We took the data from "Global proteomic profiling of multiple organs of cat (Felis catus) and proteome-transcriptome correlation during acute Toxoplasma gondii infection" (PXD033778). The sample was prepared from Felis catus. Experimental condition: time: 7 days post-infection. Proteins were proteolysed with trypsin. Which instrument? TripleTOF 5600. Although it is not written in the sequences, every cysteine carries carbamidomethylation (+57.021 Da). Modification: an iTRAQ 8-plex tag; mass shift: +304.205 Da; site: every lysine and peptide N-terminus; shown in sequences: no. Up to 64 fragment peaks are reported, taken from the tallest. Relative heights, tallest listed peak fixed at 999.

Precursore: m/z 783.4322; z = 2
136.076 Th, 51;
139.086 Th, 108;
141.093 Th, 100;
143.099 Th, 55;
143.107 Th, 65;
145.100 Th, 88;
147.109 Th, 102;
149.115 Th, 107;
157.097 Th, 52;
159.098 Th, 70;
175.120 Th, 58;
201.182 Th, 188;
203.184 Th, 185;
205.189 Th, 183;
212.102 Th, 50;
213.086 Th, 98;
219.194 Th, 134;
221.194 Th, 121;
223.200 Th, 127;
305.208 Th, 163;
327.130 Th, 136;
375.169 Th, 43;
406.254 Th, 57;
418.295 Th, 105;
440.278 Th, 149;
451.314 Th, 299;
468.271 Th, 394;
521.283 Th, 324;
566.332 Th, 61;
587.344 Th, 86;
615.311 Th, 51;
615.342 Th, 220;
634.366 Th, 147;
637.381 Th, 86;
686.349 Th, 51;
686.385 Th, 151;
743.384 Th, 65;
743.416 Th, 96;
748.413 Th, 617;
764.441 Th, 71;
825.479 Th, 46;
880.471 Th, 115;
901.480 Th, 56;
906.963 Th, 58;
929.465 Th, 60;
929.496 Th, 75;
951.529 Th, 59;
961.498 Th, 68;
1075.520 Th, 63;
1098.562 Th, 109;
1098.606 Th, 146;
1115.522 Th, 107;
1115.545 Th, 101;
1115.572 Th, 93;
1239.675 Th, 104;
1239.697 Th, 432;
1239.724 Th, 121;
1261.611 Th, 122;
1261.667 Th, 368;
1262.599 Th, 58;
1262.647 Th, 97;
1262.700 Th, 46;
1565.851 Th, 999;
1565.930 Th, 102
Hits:
#1 YFAGWADK (0.99)
Modifications: only the fixed ones
Formula: C61[13C]14H108N16[15N]2O18
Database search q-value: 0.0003
Neutral mass: 1564.850 Da
Residues the ladder does not order: A6-D7
Peak identities:
136.076 Th, 51 = immonium Y;
139.086 Th, 108 = ?;
141.093 Th, 100 = ?;
143.099 Th, 55 = ?;
143.107 Th, 65 = ?;
145.100 Th, 88 = ?;
147.109 Th, 102 = ?;
149.115 Th, 107 = ?;
157.097 Th, 52 = ?;
159.098 Th, 70 = ?;
175.120 Th, 58 = ?;
201.182 Th, 188 = ?;
203.184 Th, 185 = ?;
205.189 Th, 183 = ?;
212.102 Th, 50 = ?;
213.086 Th, 98 = ?;
219.194 Th, 134 = ?;
221.194 Th, 121 = ?;
223.200 Th, 127 = ?;
305.208 Th, 163 = ?;
327.130 Th, 136 = ?;
375.169 Th, 43 = ?;
406.254 Th, 57 = ?;
418.295 Th, 105 = ?;
440.278 Th, 149 = a1;
451.314 Th, 299 = y1;
468.271 Th, 394 = b1;
521.283 Th, 324 = ?;
566.332 Th, 61 = ?;
587.344 Th, 86 = a2;
615.311 Th, 51 = ?;
615.342 Th, 220 = b2;
634.366 Th, 147 = ?;
637.381 Th, 86 = y3;
686.349 Th, 51 = ?;
686.385 Th, 151 = b3;
743.384 Th, 65 = ?;
743.416 Th, 96 = b4;
748.413 Th, 617 = ?;
764.441 Th, 71 = ?;
825.479 Th, 46 = ?;
880.471 Th, 115 = y5;
901.480 Th, 56 = a5;
906.963 Th, 58 = ?;
929.465 Th, 60 = ?;
929.496 Th, 75 = b5;
951.529 Th, 59 = y6;
961.498 Th, 68 = ?;
1075.520 Th, 63 = ?;
1098.562 Th, 109 = ?;
1098.606 Th, 146 = y7;
1115.522 Th, 107 = ?;
1115.545 Th, 101 = b7;
1115.572 Th, 93 = ?;
1239.675 Th, 104 = ?;
1239.697 Th, 432 = ?;
1239.724 Th, 121 = ?;
1261.611 Th, 122 = ?;
1261.667 Th, 368 = ?;
1262.599 Th, 58 = ?;
1262.647 Th, 97 = ?;
1262.700 Th, 46 = ?;
1565.851 Th, 999 = parent;
1565.930 Th, 102 = ?